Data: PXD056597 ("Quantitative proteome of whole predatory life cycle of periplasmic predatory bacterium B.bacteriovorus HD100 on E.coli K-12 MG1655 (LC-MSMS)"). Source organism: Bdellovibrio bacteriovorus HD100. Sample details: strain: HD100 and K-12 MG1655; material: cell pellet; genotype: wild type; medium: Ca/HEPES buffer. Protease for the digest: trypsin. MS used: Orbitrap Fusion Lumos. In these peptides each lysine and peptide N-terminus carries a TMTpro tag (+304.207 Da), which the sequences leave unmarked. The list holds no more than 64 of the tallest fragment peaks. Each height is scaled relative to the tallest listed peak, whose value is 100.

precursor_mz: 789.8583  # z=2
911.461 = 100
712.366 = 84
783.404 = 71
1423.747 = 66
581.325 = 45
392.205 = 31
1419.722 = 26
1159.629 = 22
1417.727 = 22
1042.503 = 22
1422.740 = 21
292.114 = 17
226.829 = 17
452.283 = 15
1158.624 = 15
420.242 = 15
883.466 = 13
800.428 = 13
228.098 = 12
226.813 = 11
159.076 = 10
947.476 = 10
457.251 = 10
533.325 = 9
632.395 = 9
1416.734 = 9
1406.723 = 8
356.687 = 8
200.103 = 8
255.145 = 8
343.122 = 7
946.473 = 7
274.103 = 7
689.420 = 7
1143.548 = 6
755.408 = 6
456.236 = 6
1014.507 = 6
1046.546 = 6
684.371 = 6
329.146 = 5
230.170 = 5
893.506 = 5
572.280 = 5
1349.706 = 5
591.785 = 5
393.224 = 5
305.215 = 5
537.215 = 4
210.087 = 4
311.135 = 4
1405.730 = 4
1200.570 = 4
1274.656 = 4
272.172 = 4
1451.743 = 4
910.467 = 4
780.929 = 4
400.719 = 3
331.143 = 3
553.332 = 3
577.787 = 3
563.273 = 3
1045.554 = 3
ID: FEMAQMTGSTGD
How sure: almost certain
Runners-up: none found
Error: -0.4 ppm
Matched intensity: 49%
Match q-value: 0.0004
Taxon: Bdellovibrio bacteriovorus
Neutral mass: 1577.702 Da
Matched peaks: 159.08 is internal TG, 200.10 is internal AQ, 274.10 is y3-H2O, 292.11 is y3, 305.22 is tag ion, 331.14 is internal MAQ, 452.28 is b1, 537.22 is y6, 553.33 is a2, 581.33 is b2, 684.37 is a3, 712.37 is b3, 755.41 is a4, 783.40 is b4, 883.47 is a5, 911.46 is b5, 1014.51 is a6, 1042.50 is b6, 1143.55 is b7, 1200.57 is b8
Probable second peptide in the scan: DLVGFGVENAPR/2 at m/z 789.43, with 272.17 is y2, 457.25 is y4, 533.33 is b2, 632.40 is b3, 689.42 is b4, 893.51 is b6, 946.47 is y9, 1158.62 is y11